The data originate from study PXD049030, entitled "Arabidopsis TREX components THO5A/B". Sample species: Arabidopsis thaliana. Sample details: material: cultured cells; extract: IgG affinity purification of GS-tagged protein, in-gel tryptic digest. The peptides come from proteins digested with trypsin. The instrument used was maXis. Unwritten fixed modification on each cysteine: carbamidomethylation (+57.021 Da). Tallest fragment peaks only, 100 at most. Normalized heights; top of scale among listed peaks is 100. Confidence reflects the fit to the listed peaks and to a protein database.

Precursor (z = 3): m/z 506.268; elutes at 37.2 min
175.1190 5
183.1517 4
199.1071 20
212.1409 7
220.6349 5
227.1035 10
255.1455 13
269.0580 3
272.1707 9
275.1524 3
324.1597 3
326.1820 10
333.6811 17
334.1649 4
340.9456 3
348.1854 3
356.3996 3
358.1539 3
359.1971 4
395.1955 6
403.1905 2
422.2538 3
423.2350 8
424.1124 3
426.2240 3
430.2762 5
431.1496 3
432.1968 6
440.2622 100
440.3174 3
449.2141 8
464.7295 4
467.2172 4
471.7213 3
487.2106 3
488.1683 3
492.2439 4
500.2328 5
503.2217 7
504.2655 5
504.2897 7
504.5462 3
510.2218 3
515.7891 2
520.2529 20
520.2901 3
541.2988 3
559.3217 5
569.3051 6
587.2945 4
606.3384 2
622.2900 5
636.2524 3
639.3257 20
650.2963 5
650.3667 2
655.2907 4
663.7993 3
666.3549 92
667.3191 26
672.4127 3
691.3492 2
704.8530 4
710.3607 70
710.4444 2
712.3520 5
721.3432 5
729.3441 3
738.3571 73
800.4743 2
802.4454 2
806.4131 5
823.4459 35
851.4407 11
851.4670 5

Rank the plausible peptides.
RYEAFALPEPAPR - firm

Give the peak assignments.
- y1, 175.1190
- internal PE-CO, 199.1071
- y4 2+, 220.6349
- internal PE, 227.1035
- y2-NH3, 255.1455
- y2, 272.1707
- y3-NH3, 326.1820
- y6 2+, 333.6811
- b5 2+, 334.1649
- internal PEPA, 395.1955
- y4-H2O, 422.2538
- y4-NH3, 423.2350
- b7 2+, 426.2240
- y4, 440.2622
- b3, 449.2141
- internal PEPAP, 492.2439
- b4-NH3, 503.2217
- b4, 520.2529
- y5, 569.3051
- a5, 639.3257
- b5-NH3, 650.2963
- y6, 666.3549
- b5, 667.3191
- a6, 710.3607
- b6, 738.3571
- a7, 823.4459
- b7, 851.4407